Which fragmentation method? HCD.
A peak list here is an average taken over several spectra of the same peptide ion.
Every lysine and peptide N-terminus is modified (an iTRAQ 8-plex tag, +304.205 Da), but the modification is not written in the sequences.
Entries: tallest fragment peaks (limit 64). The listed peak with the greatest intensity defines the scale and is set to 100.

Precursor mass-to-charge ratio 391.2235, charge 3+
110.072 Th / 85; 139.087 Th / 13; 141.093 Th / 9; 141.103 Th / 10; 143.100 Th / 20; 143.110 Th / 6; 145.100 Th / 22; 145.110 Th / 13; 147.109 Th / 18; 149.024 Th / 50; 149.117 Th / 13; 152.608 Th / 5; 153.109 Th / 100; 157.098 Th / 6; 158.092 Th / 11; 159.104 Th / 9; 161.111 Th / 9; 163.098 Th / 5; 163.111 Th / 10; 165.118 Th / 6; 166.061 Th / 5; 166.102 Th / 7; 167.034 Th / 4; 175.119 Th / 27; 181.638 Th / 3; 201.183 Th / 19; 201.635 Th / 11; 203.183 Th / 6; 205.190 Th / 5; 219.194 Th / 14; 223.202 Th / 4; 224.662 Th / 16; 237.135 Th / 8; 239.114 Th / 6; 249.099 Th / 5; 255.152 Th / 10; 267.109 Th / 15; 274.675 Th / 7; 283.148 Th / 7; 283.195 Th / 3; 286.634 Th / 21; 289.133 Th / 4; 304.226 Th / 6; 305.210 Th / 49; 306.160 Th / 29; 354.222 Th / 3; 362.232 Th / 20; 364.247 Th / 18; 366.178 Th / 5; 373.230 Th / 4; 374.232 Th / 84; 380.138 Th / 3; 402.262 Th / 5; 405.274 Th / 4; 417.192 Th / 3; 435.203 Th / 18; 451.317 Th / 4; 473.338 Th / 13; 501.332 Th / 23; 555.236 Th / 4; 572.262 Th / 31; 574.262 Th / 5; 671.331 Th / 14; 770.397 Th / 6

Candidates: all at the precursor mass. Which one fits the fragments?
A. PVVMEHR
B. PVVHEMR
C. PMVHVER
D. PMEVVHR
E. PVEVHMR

Choice B (PVVHEMR). b and y ion matches: 7 for A, 9 for B, 3 for C, 3 for D and 6 for E.

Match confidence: confident, 99%
Fragment matches:
m/z 110.072: imm H
m/z 305.210: tag ion
m/z 572.262: y4
m/z 306.160: y2
m/z 175.119: y1
m/z 501.332: b2
m/z 286.634: y4^2
m/z 435.203: y3
m/z 671.331: y5
m/z 473.338: a2
m/z 158.092: y1-17
m/z 770.397: y6
m/z 366.178: int VHE
m/z 402.262: b1
m/z 555.236: y4-17
m/z 289.133: y2-17
m/z 417.192: y3-18